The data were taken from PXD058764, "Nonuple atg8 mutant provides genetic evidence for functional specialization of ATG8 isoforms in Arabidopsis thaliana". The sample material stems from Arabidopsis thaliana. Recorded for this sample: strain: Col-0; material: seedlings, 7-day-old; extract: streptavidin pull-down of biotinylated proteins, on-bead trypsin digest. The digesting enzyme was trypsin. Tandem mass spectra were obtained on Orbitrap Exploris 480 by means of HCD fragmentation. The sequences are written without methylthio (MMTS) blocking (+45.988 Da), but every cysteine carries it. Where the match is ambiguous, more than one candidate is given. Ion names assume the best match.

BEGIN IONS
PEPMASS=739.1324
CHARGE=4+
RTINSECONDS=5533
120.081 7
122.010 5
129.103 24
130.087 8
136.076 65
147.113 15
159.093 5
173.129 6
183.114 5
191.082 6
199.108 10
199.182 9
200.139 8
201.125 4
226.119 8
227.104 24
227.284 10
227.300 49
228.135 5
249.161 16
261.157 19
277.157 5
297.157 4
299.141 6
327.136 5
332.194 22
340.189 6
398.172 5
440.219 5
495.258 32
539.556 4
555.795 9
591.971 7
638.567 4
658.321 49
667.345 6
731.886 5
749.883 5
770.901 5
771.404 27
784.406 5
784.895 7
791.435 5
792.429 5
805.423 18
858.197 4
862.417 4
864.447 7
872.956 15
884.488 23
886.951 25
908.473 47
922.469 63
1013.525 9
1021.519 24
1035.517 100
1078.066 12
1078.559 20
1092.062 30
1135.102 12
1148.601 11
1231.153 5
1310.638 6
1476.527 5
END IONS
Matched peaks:
120.081: imm. F
129.103: y1-H2O
130.087: y1-NH3
136.076: imm. Y
147.113: y1
199.108: int. PE-CO
227.104: int. PE
249.161: a2
261.157: y2
277.157: b2
299.141: int. YY-CO
327.136: int. YY
332.194: y3
340.189: int. PEL
398.172: int. YYA
440.219: b3
495.258: y4
555.795: y9²⁺
658.321: y5
731.886: b11²⁺
771.404: y6
805.423: b12²⁺
884.488: y7
886.951: b13²⁺
922.469: b14²⁺
1013.525: y8
1035.517: b16²⁺
1092.062: b17²⁺
1148.601: b18²⁺
Match: YLYEIARRHPYFYAPELLYYANK
Conf.: 99%
PTMs: none
Monoisotopic mass: 2952.4963 Da
Mass error: +1.4 ppm
Bonds covered: 14 of 22
Source protein: Albumin (ALB, P02769)
Neutral mass: 2952.500 Da